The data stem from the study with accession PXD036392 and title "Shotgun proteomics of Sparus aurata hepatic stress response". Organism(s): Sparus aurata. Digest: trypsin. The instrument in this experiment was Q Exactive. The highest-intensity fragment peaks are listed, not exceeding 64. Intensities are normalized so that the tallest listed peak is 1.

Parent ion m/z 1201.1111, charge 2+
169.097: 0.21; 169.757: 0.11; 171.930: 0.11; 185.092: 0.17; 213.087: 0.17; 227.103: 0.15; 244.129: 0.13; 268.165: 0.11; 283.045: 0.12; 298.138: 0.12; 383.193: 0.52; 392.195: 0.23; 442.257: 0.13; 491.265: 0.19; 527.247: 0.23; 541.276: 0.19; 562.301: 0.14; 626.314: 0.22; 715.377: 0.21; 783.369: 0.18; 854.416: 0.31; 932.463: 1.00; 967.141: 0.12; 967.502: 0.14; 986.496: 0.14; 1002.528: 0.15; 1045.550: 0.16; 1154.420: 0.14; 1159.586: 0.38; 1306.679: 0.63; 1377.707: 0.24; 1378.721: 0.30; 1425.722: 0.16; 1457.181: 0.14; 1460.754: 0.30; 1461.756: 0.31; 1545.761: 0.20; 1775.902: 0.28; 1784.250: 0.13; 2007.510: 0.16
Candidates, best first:
1. SVGDPAVDSITTVNIPSWAVMNK	0.90
Calculated mass: 2400.1995 Da
Intensity explained: 51%
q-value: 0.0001
Order taken from the database: S1-G3, D4-A6, D8-I10, T11-V13, P16-W18, M21-K23
Fragment assignments: 169.097 is b2-H2O; 244.129 is b3; 268.165 is int(PAV); 383.193 is int(DPAV); 392.195 is y3; 491.265 is y4; 527.247 is b6; 541.276 is int(PSWAV); 562.301 is y5; 626.314 is b7; 932.463 is y8; 1045.550 is y9; 1159.586 is y10; 1460.754 is y13; 1461.756 is y13 iso1; 1775.902 is y16